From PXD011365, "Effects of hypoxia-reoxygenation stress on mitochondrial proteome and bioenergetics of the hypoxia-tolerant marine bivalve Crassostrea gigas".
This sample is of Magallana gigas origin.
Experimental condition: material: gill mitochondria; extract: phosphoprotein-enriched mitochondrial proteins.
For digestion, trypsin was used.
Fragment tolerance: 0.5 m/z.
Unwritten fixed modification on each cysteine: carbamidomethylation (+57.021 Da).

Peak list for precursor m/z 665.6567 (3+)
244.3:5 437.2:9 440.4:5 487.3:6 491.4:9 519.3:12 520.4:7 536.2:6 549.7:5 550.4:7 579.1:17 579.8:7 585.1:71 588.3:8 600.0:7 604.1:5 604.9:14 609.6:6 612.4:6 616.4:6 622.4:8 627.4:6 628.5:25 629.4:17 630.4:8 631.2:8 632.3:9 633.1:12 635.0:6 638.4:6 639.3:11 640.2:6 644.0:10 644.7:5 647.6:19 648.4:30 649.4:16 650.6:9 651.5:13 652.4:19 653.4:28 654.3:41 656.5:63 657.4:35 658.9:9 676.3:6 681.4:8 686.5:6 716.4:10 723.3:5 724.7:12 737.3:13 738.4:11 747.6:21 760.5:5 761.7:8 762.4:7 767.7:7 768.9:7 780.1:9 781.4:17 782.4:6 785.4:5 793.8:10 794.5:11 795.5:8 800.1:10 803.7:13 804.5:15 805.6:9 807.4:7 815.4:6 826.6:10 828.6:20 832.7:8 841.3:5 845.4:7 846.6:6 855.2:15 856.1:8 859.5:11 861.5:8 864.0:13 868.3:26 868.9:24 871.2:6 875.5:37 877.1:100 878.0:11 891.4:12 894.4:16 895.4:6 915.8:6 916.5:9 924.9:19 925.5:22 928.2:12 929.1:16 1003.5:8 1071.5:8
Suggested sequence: EIPPPTEEEQEQEQALK
Estimated confidence: 0.90
Mods: none; Formula: C85H135N21O34; Calculated mass: 1993.9480 Da; Error: +0.1 ppm; Bond coverage: 9 of 16; Source protein: Calpain-A (CGI_10026186, K1Q056); Protein's organism: Magallana gigas; Stretches of unproven order: E1-I2, P5-E7, Q14-K17
Assigned peaks: 437.2 [b4], 487.3 [y8^2], 588.3 [y5], 616.4 [y10^2], 716.4 [y6], 768.9 [b13^2], 780.1 [y13^2], 828.6 [y14^2], 845.4 [y7], 859.5 [b15-H2O^2], 875.5 [b8-H2O], 877.1 [y15^2]